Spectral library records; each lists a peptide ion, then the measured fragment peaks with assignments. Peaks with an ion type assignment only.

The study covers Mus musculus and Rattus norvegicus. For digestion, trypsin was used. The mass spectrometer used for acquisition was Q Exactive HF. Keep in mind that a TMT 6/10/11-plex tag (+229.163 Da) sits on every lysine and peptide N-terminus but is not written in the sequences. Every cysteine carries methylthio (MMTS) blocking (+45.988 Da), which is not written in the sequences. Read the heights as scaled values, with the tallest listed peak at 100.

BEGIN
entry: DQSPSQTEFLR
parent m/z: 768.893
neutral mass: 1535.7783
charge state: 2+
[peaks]
120.0801,43(imm(F)) 158.0913,20(y1-NH3) 175.1180,56(y1) 185.0911,15(SP internal) 198.0861,10(QS-H2O internal) 216.0960,11(QS internal) 230.1688,100(whole tag) 345.1954,82(b1) 418.2434,21(y3-NH3) 435.2676,21(y3)
473.2526,66(b2) 532.2922,14(a3) 560.2838,72(b3) 759.8856,21(precursor-H2O^2) 977.4987,39(y8) 1102.5165,17(b8) 1192.5863,17(y10)
END
How sure: confident, 99%

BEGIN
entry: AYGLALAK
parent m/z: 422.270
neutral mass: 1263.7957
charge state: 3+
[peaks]
136.0748,2(imm(Y)) 157.1326,12(LA-CO internal) 185.1273,4(LA internal) 230.1686,51(whole tag) 273.2107,17(a1) 301.2053,36(b1) 359.2493,2(y1-NH3) 376.2731,56(y1) 436.2732,12(a2) 447.3099,100(y2)
464.2678,30(b2) 493.2941,6(a3) 521.2887,78(b3) 560.3936,21(y3) 606.3774,24(a4) 631.4296,5(y4) 634.3722,61(b4) 677.4146,6(a5) 705.4090,59(b5) 818.4932,2(b6)
END
How sure: confident, 99%

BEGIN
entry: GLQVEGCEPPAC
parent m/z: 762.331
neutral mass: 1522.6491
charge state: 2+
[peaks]
141.1013,20(PA-CO internal) 167.1170,2(PP-CO internal) 168.0138,2(y1) 169.0962,23(PA internal) 179.0293,1(GC-CO internal) 187.0705,3(EG internal) 195.1115,13(PP internal) 207.0247,2(GC internal) 209.0906,5(EP-H2O internal) 227.1010,5(EP internal)
230.1687,14(whole tag) 239.0504,6(y2) 259.1960,2(a1) 266.1486,14(PPA internal) 287.1896,19(b1) 336.1022,44(y3) 372.2783,22(a2) 400.2730,27(b2) 433.1548,100(y4) 500.3357,13(a3)
528.3311,52(b3) 599.4052,10(a4) 627.3977,26(b4) 728.4458,9(a5) 756.4401,21(b5) 813.4632,21(b6) 934.4637,11(a7) 962.4607,25(b7) 1063.5056,22(a8) 1073.4960,2(b8-H2O)
1091.5018,69(b8)
END
How sure: confident, 99%

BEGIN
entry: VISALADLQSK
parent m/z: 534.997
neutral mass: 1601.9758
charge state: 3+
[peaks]
183.1119,2(IS-H2O internal) 185.1273,2(AL internal) 187.0700,5(AD internal) 198.0856,1(QS-H2O internal) 201.1219,15(IS internal) 216.0968,1(QS internal) 229.1167,2(DL internal) 230.1686,89(whole tag) 242.1484,2(LQ internal) 254.1486,2(ISA-H2O internal)
272.1582,1(ISA internal) 287.1771,8(y3-H2O^2) 296.1851,1(y3^2) 300.1534,7(LAD internal) 301.2417,30(a1) 329.2363,51(b1) 344.2111,1(y4-NH3^2) 376.2729,59(y1) 414.3243,5(a2) 442.3195,32(b2)
445.2939,2(y2-H2O) 463.3045,100(y2) 501.3563,4(a3) 511.3403,22(b3-H2O) 529.3151,13(precursor-NH3^3) 529.3519,52(b3) 572.3930,10(a4) 573.3507,7(y3-H2O) 574.3360,24(y3-NH3) 582.3778,14(b4-H2O)
591.3629,54(y3) 600.3880,92(b4) 685.4793,2(a5) 704.4489,6(y4) 713.4712,40(b5) 784.5074,14(b6) 819.4719,7(y5) 890.5115,2(y6) 899.5350,76(b7) 1012.6194,6(b8)
END
How sure: confident, 99%